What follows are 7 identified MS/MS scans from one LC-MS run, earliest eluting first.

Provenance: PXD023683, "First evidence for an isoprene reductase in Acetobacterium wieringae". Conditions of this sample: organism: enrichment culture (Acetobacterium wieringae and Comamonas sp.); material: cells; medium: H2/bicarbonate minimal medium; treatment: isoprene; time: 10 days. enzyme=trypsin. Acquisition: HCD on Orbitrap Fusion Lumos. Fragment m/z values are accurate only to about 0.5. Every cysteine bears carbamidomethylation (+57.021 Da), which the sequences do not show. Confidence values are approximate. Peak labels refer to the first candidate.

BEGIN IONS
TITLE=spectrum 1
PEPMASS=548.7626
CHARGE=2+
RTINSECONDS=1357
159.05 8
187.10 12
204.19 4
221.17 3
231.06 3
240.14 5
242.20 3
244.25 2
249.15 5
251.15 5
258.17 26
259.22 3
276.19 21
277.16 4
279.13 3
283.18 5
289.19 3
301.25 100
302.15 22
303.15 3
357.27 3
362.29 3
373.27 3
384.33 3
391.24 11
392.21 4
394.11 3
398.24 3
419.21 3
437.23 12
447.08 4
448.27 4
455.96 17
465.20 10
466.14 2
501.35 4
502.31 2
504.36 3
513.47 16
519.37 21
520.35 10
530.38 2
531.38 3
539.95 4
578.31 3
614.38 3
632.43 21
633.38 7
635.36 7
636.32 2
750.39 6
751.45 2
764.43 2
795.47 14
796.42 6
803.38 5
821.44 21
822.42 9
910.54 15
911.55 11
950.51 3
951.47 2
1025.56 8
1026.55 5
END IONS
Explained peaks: y2 +EK (276.19); y3 +D (391.24); y4 +K (519.37); y5 +I (632.43); y6 +Y (795.47); y6^2 (398.24); y7 +D (910.54); y7^2 (455.96); y8 +D (1025.56); y8^2 (513.47); b2 +AD (187.10); b3 +D (302.15); b4 +Y (465.20); b5 +I (578.31); b7 +KD (821.44); b8 +E (950.51); y2-H2O (258.17); y3-H2O (373.27); y4-H2O (501.35); y5-H2O (614.38); b7-H2O (803.38); a2 (159.05); a4 (437.23); y3 13C (392.21); b4 13C (466.14); y4 13C (520.35); y5 13C (633.38); y6 13C (796.42); b7 13C (822.42); y7 13C (911.55); y8 13C (1026.55)
Proposed peptides:
* ADDYIKDEK - 99%

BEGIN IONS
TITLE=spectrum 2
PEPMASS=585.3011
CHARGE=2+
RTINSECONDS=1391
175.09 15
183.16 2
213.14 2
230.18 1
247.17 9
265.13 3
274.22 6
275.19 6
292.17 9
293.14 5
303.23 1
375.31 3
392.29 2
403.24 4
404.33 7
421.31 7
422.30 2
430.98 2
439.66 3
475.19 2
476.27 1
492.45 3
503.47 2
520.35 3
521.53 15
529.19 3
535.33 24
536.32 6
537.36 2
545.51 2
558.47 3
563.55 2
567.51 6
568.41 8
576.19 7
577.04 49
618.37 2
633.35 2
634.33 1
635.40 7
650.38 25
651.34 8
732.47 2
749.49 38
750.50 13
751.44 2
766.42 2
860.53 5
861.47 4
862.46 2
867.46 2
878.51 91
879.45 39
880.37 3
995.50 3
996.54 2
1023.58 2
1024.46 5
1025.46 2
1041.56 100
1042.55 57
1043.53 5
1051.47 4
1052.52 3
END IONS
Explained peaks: y1 +R (175.09); y2 +K (303.23); y4 +MT (535.33); y5 +D (650.38); y6 +V (749.49); y7 +E (878.51); y8 +Y (1041.56); y8^2 (521.53); b2 +KY (292.17); b3 +E (421.31); b4 +V (520.35); b5 +D (635.40); b6 +M (766.42); b7 +T (867.46); b8 +K (995.50); y7-H2O (860.53); y8-H2O (1023.58); y8-NH3 (1024.46); b2-H2O (274.22); b2-NH3 (275.19); b3-H2O (403.24); b3 13C (422.30); y4 13C (536.32); y5 13C (651.34); y6 13C (750.50); y7 13C (879.45); b8 13C (996.54); y8-NH3 13C (1025.46); y8 13C (1042.55)
Proposed peptides:
* KYEVDMTKR - 99%

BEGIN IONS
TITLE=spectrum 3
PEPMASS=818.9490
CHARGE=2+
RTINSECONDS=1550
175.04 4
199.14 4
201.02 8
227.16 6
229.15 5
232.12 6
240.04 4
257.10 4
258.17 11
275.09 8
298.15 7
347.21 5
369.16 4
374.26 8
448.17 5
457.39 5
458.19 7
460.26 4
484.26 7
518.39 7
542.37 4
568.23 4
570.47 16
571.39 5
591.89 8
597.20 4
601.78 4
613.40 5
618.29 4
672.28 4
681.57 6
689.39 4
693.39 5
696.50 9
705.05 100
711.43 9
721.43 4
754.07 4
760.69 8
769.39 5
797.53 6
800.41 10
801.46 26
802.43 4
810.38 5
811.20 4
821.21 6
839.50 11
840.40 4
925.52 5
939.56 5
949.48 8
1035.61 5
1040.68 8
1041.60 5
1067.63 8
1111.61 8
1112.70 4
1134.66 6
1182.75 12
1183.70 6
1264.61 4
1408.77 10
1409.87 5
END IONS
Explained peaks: y2 +QK (275.09); y3 +V (374.26); y5 +PV (570.47); y7 +VQ (797.53); y9 +DK (1040.68); y10 +A (1111.61); y11 +A (1182.75); y11^2 (591.89); y13 +PE (1408.77); y13^2 (705.05); b2 +VE (229.15); b6 (597.20); b9 +DKV (939.56); b10 +Q (1067.63); y2-NH3 (258.17); a3 (298.15); y5 13C (571.39); y9 13C (1041.60); y10 13C (1112.70); y11 13C (1183.70); y13 13C (1409.87)
Proposed peptides:
* VEPEAADKVQPVVQK - 99%

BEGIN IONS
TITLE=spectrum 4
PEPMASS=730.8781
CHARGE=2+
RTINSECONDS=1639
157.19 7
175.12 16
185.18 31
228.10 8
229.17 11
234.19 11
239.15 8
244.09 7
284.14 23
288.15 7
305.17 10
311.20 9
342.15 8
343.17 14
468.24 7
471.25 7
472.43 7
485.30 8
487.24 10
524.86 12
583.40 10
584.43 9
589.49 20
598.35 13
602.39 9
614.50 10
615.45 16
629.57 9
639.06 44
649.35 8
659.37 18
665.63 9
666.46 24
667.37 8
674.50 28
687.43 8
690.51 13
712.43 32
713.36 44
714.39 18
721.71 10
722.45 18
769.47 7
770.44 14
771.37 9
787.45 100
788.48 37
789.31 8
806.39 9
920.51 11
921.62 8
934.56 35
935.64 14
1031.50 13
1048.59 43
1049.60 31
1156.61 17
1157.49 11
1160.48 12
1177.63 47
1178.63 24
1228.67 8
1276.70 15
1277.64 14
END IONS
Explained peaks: y2 +SK (234.19); y3 +A (305.17); y6 +NRD (690.51); y7 +P (787.45); y8 +F (934.56); y9 +N (1048.59); y9^2 (524.86); y10 +E (1177.63); y10^2 (589.49); y11 +V (1276.70); y11^2 (639.06); b2 +LA (185.18); b3 +V (284.14); b10 (1156.61); b11^2 +A (614.50); y3-NH3 (288.15); y7-H2O (769.47); y7-NH3 (770.44); a2 (157.19); b6 or y12^2 (674.50); y7 13C (788.48); y8 13C (935.64); y9 13C (1049.60); b10 13C (1157.49); y10 13C (1178.63); y11 13C (1277.64)
Proposed peptides:
* LAVENFPNRDASK - 99%

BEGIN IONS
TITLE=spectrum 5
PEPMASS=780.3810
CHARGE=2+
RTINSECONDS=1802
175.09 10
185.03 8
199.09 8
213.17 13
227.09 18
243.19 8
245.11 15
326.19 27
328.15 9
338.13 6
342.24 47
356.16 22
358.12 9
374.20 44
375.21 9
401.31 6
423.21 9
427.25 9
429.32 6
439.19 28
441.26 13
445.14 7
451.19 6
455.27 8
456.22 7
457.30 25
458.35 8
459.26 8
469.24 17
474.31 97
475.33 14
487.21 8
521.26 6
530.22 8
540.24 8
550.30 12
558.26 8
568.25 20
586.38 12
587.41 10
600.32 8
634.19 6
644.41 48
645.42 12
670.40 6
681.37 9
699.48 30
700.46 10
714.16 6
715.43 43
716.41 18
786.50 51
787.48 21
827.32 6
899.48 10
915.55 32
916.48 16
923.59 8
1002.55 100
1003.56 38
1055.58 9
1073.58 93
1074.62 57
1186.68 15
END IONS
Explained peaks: y1 +R (175.09); y4 +PTT (474.31); y5 +I (587.41); y6 +G (644.41); y7 +A (715.43); y8 +A (786.50); y9 +E (915.55); y10 +S (1002.55); y11 +A (1073.58); y12 +I (1186.68); b2 +ED (245.11); b3 +E (374.20); b4 +I (487.21); b5 +A (558.26); y4-NH3 (457.30); y11-H2O (1055.58); b2-H2O (227.09); b3-H2O (356.16); b4-H2O (469.24); b5-H2O (540.24); b8-H2O (827.32); a5 (530.22); b3 13C (375.21); y4 13C (475.33); y7 13C (716.41); y8 13C (787.48); y10 13C (1003.56); y11 13C (1074.62)
Proposed peptides:
* EDEIASEAAGIPTTR - 99%

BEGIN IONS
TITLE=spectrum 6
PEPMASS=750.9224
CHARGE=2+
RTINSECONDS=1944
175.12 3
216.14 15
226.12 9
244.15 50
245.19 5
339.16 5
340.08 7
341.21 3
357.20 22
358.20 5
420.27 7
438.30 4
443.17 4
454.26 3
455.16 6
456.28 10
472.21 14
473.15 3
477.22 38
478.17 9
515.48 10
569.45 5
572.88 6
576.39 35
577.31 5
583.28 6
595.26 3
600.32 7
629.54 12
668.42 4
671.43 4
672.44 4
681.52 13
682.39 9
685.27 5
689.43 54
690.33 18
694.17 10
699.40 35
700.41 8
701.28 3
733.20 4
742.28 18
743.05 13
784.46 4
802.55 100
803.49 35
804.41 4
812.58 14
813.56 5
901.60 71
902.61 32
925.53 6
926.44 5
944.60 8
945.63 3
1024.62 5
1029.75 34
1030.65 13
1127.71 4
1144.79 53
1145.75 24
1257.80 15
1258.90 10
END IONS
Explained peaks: y1 +R (175.12); y4 +GST (420.27); y5 +G (477.22); y6 +V (576.39); y7 +L (689.43); y8 +I (802.55); y9 +V (901.60); y10 +K (1029.75); y10^2 (515.48); y11 +D (1144.79); y11^2 (572.88); y12 +L (1257.80); y12^2 (629.54); y13^2 +E (694.17); b2 +NE (244.15); b3 +L (357.20); b4 +D (472.21); b5 +K (600.32); b6 +V (699.40); b7 +I (812.58); b8 +L (925.53); b9 +V (1024.62); y11-NH3 (1127.71); b2-H2O (226.12); b3-H2O (339.16); b3-NH3 (340.08); b4-H2O (454.26); b4-NH3 (455.16); b5-NH3 (583.28); b6-H2O (681.52); a2 (216.14); precursor-H2O^2 (742.28); b3 13C (358.20); b4 13C (473.15); y5 13C (478.17); y6 13C (577.31); y7 13C (690.33); b6 13C (700.41); y8 13C (803.49); b7 13C (813.56); y9 13C (902.61); y10 13C (1030.65); y11 13C (1145.75); y12 13C (1258.90)
Proposed peptides:
* NELDKVILVGGSTR - 99%

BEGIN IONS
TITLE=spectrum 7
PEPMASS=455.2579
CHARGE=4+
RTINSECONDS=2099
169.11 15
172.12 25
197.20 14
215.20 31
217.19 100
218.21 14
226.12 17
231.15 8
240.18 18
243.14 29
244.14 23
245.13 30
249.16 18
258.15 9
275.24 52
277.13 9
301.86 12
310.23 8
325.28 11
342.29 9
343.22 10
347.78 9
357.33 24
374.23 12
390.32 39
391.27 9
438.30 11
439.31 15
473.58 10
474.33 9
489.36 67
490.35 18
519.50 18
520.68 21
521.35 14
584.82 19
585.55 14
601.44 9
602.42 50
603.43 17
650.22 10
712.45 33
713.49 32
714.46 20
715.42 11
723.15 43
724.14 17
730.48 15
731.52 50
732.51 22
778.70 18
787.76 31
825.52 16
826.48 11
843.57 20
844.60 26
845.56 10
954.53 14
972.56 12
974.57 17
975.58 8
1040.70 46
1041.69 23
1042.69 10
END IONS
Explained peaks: y2 +KK (275.24); y3 +D (390.32); y4 +V (489.36); y5 +I (602.42); y5^2 (301.86); y6 +E (731.52); y7 +I (844.60); y9 +PV (1040.70); y12^2 +FEK (723.15); y13^2 +E (787.76); b2 +MI (245.13); b3 +E (374.23); b4 +F (521.35); b7^2 +EKP (438.30); b8 +V (974.57); a2 (217.19); y3 13C (391.27); y4 13C (490.35); y5 13C (603.43); y6 13C (732.51); y7 13C (845.56); b8 13C (975.58); y9 13C (1041.69)
Proposed peptides:
* MIEFEKPVIEIVDKK - 99%